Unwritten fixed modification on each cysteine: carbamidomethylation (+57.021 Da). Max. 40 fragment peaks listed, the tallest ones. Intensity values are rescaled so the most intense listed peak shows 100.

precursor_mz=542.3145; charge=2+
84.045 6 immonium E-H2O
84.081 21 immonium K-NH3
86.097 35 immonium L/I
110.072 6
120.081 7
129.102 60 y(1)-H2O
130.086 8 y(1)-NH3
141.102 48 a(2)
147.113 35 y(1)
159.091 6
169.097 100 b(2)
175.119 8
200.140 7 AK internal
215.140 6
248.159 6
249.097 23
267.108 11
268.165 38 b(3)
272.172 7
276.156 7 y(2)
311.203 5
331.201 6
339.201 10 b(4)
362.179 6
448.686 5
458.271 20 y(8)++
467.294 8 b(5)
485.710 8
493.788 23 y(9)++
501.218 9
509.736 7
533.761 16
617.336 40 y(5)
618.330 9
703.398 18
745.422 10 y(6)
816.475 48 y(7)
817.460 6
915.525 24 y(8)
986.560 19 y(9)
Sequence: PAVAKPMLEK - near certain
Modified residues: none
Elemental formula: C49H86N12O13S
Matched intensity: 76%
Backbone bonds with an ion: 7 of 9
Protein match: Ketoreductase domain-containing protein (PSYICH_LOCUS8297, A0A9P0CQE6)
Species: Psylliodes chrysocephalus
Precursor neutral mass: 1082.614 Da
Cleavage: one end was not made by the enzyme
Residues whose order the peaks leave open: P6-L8

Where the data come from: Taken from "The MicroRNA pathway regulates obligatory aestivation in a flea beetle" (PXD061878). Biological source: Psylliodes chrysocephalus. Recorded for this sample: material: whole body, adult females (pool of 4). enzyme=trypsin. Spectra were recorded on Q Exactive using HCD fragmentation.